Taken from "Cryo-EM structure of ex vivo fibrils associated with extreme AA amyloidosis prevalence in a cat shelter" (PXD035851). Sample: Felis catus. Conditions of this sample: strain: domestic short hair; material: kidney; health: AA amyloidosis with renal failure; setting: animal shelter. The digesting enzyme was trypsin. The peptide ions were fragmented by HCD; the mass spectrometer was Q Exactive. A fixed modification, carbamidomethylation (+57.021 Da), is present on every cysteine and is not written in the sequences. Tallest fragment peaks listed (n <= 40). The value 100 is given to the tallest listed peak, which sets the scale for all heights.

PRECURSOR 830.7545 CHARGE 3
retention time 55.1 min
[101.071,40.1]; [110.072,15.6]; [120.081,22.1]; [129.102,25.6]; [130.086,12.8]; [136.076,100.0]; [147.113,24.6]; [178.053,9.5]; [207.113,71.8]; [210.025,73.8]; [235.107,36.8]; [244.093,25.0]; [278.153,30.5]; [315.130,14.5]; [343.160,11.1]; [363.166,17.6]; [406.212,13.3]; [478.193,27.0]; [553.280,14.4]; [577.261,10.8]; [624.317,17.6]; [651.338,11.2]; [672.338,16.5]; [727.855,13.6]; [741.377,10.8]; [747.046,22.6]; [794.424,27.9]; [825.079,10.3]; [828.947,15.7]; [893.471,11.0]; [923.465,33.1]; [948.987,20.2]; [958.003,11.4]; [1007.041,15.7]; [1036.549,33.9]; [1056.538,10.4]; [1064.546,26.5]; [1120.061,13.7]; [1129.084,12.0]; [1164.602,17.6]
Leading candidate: YAQDVQEKLNHQLEGLAFQMK
Match probability: 99%
Mods: none; Share of listed intensity explained: 82%; Bond coverage: 16 of 20; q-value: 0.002; From protein: Apolipoprotein A-IV (APOA4, M3W955); Protein positions: 226-246; Species: Felis catus; Neutral mass: 2489.242 Da; Peptide ends: one end was not made by the enzyme; Stretches of unproven order: Y1-A2, K8-N10, G15-L16
Fragment annotation: 101.07 -> imm Q; 110.07 -> imm H; 120.08 -> imm F; 129.10 -> y1-H2O; 130.09 -> y1-NH3; 136.08 -> imm Y; 147.11 -> y1; 207.11 -> a2; 235.11 -> b2; 244.09 -> internal-QD; 278.15 -> y2; 315.13 -> internal-AQD; 343.16 -> internal-QDV; 363.17 -> b3; 406.21 -> y3; 478.19 -> b4; 553.28 -> y4; 577.26 -> b5; 624.32 -> y5; 651.34 -> y11^2+; 727.86 -> b12^2+; 794.42 -> y7; 825.08 -> p-NH3^3+; 828.95 -> y14^2+; 893.47 -> y15^2+; 923.47 -> y8; 948.99 -> y16-NH3^2+; 1007.04 -> y17^2+; 1036.55 -> y9; 1064.55 -> y18^2+; 1120.06 -> y19-NH3^2+; 1164.60 -> y10